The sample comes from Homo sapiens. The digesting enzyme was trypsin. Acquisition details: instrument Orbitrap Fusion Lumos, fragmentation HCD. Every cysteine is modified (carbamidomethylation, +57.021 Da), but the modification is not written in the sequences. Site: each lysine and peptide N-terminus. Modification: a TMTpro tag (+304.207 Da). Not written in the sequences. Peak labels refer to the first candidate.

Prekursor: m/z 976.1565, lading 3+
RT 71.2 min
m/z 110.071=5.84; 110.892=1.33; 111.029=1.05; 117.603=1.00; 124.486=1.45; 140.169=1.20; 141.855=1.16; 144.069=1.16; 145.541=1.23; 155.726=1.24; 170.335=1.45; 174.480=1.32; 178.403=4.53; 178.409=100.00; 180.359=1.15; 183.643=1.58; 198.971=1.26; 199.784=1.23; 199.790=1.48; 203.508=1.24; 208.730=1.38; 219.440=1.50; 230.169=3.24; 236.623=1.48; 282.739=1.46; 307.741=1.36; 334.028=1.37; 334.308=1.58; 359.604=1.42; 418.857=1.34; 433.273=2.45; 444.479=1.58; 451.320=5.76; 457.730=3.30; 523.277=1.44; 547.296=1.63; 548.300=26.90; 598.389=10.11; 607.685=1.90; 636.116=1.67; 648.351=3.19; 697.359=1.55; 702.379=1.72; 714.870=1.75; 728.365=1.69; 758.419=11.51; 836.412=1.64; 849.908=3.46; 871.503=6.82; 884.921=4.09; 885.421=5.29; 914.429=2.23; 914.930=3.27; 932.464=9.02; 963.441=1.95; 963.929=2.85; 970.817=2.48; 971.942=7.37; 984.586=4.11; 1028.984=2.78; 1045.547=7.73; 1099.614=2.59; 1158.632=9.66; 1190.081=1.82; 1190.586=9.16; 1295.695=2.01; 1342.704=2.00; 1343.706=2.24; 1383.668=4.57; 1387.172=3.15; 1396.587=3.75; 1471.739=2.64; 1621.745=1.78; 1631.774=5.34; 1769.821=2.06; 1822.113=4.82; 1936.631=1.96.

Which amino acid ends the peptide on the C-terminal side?
K, that is, lysine.

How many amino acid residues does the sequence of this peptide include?
It contains 19 residues.

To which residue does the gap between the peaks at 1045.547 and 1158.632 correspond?
The residue mass of leucine or isoleucine (L/I) is 113.084, which matches the gap of 113.085.

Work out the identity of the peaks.
y1+ +K	451.320
y2+ +F	598.389
y3+ +C	758.419
y4+ +I	871.503
y5+ +L	984.586
y6+ +D	1099.614
y8+ +NE	1342.704
y9+ +E	1471.739
y10+ +C	1631.774
y11++ +H	884.921
y17++	1190.081
b1+ +Q	433.273
b2+ +D	548.300
b4+ +PG	702.379
b6+ +TE	932.464
b7+ +L	1045.547
b8+ +L	1158.632
b9+ +H	1295.695
b9++	648.351
b10++ +C	728.365
b12++ +EN	849.908
b13++ +E	914.429
b14++ +D	971.942
imm H	110.071
y11++ 13C	885.421
b13++ 13C	914.930
y8+ 13C	1343.706

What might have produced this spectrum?
QDPGTELLHCENEDLICFK, secure

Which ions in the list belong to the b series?
b1, b2, b4, b6, b7, b8, b9, b10, b12, b13 and b14.